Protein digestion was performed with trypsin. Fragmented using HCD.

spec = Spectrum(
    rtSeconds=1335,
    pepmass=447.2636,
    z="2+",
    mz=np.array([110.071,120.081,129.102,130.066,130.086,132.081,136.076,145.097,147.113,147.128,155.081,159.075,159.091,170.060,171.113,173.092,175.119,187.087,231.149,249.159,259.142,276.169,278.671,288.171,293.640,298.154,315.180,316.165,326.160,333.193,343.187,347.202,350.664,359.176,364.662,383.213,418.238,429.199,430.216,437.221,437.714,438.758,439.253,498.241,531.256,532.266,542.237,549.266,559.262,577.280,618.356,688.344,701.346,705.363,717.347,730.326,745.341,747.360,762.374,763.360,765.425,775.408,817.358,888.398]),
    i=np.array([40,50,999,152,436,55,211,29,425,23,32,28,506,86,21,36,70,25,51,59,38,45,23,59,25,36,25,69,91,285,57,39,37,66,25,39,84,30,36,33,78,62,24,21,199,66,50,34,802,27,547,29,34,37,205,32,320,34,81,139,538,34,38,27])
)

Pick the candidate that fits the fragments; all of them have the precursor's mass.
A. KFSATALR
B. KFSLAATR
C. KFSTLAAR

B, peptide KFSLAATR. Matched b and y ions per candidate: 5 for A, 7 for B and 5 for C.

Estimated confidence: very high
Ion assignments: 120.081 = imm. F, 175.119 = y1, 259.142 = b2-17, 276.169 = b2, 347.202 = y3, 383.213 = y7^2, 418.238 = y4, 618.356 = b6, 765.425 = y7
Likely co-fragmented peptide: YLATASTMDHAR, 3+, precursor 446.21. Ions: 498.241 = y4, 730.326 = y6, 817.358 = y7, 888.398 = y8